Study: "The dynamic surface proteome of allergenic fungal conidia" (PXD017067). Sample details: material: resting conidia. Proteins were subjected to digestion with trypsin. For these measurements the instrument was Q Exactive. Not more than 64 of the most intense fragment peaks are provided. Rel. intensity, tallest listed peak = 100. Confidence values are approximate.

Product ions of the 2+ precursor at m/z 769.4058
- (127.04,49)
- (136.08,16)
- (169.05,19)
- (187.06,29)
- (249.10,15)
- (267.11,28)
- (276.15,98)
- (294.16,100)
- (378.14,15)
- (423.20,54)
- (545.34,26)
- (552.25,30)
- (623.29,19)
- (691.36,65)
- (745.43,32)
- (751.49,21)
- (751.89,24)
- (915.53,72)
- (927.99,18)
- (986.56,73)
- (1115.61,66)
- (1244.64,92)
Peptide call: GVHEEAGLAETGRVL, firm
Modified residues: none | Elemental formula: C65H108N20O23 | Calculated mass: 1536.7896 Da | Cleavages seen: 7 of 14 | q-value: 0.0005 | Neutral mass: 1536.797 Da | Specificity: one end was not made by the enzyme
Assigned peaks:
- 249.10: int(HE-H2O)
- 267.11: int(HE)
- 276.15: b3-H2O
- 294.16: b3
- 423.20: b4
- 545.34: y5
- 552.25: b5
- 623.29: b6
- 691.36: y13++
- 745.43: y7
- 915.53: y9
- 986.56: y10
- 1115.61: y11
- 1244.64: y12